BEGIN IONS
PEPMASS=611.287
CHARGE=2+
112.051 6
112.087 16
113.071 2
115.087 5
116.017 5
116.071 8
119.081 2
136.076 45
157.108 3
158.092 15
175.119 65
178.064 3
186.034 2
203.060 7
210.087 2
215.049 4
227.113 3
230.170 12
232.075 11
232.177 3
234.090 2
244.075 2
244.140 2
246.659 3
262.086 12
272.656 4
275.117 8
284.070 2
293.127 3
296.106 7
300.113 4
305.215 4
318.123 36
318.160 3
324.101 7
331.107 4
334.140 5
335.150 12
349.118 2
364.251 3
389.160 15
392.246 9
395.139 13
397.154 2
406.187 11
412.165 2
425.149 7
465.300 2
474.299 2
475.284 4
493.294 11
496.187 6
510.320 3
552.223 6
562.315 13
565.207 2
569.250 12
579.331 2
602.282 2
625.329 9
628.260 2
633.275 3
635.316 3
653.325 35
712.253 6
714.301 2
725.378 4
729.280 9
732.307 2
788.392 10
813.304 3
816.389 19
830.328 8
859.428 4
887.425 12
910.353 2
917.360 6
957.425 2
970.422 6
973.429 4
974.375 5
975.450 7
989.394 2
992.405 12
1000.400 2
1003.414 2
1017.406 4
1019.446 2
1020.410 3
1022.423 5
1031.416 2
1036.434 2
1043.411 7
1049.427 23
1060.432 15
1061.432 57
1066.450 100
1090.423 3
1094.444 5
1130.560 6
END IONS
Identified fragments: {"175.119": "y1", "335.150": "y2", "406.187": "y3", "569.250": "y4", "729.280": "y5", "830.328": "y6", "392.246": "b1", "493.294": "b2", "653.325": "b3", "816.389": "b4", "887.425": "b5", "157.108": "y1-H2O", "158.092": "y1-NH3", "318.123": "y2-NH3", "389.160": "y3-NH3", "552.223": "y4-NH3", "712.253": "y5-NH3", "813.304": "y6-NH3", "475.284": "b2-H2O", "635.316": "b3-H2O", "364.251": "a1", "465.300": "a2", "625.329": "a3", "788.392": "a4", "859.428": "a5", "602.282": "parent-H2O^2+", "232.075": "int. AC[Carbamidomethyl]", "234.090": "int. TC[Carbamidomethyl]-CO", "244.075": "int. TC[Carbamidomethyl]-H2O", "262.086": "int. TC[Carbamidomethyl]", "296.106": "int. C[Carbamidomethyl]Y-CO", "324.101": "int. C[Carbamidomethyl]Y", "395.139": "int. C[Carbamidomethyl]YA", "425.149": "int. TC[Carbamidomethyl]Y", "496.187": "int. TC[Carbamidomethyl]YA", "112.087": "immonium R-NH3", "136.076": "immonium Y", "305.215": "cleaved tag"}
Top hit: [TMTpro]-STC[Carbamidomethyl]YAC[Carbamidomethyl]R, near certain, 99%
Modified residues: a TMTpro tag on the N-terminus, carbamidomethylation on C3 and carbamidomethylation on C6
Chemical formula: C43[13C]7H81N13[15N]2O16S2
Monoisotopic mass: 1220.5603 Da
Matched intensity: 52%
Bond coverage: 6 of 6
Protein match: Phospholipid-transporting ATPase IG (ATP11C, Q8NB49)
Precursor neutral mass: 1220.559 Da

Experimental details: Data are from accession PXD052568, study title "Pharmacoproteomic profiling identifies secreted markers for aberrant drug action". Species: Homo sapiens. The study profiled the effects of 46 drugs and 8 tool compounds with different levels of liver-injury concern on the secretome of HepaRG hepatocyte-like cells, using TMT-based proteomics. Intracellular thermal proteome profiling was used to link dysregulated mechanisms to extracellular markers. Sample conditions: strain: HepaRG. Peptides were generated by digestion with trypsin.